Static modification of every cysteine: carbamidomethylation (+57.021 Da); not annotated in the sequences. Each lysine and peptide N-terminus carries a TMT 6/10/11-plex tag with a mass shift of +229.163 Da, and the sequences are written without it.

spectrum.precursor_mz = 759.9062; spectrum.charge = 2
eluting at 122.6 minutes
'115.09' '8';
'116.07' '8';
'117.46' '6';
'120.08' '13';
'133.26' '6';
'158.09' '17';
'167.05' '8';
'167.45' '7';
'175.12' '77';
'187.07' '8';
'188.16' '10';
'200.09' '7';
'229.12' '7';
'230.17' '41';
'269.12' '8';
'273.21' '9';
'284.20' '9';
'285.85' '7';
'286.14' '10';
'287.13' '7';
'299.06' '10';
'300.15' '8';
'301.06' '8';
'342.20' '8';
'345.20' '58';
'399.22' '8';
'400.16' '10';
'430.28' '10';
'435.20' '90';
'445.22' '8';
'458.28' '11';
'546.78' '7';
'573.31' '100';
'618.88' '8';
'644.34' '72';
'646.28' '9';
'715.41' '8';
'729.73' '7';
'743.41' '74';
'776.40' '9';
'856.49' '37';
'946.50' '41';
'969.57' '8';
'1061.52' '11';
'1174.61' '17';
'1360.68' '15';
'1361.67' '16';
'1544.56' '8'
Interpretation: DIN[+0.9840]AVLIDMER [0.99]
PTMs: deamidation on N3
Monoisotopic mass: 1517.7962 Da
Cleavages seen: 9 of 10
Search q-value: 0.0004
From protein: Double-stranded RNA-specific adenosine deaminase (ADAR, P55265)
Location: 329-339
Protein's organism: Homo sapiens
Stretches of unproven order: M9-E10
Matched peaks:
y1 175.12
y3 435.20
y6 776.40
y8 946.50
y9 1061.52
y10 1174.61
b1 345.20
b2 458.28
b3 573.31
b4 644.34
b5 743.41
b6 856.49
b7 969.57
y1-17 158.09
y2-17 287.13
y5-17 646.28
a2 430.28
a5 715.41
N[+0.9840]A internal 187.07
IN[+0.9840] internal 229.12
AVL internal 284.20
N[+0.9840]AV internal 286.14
IN[+0.9840]A internal 300.15
LID internal 342.20
IN[+0.9840]AV internal 399.22
intact tag 230.17

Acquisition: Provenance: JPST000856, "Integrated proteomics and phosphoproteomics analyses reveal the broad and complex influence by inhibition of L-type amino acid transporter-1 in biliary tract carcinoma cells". The sample material stems from Homo sapiens. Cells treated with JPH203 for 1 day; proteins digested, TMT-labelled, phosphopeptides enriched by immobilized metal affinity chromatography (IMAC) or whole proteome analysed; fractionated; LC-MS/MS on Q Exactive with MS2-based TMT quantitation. Experimental condition: strain: KKU-213; material: biliary tract cancer cells; extract: whole proteome. Protease used: trypsin. Spectra were acquired on Q Exactive.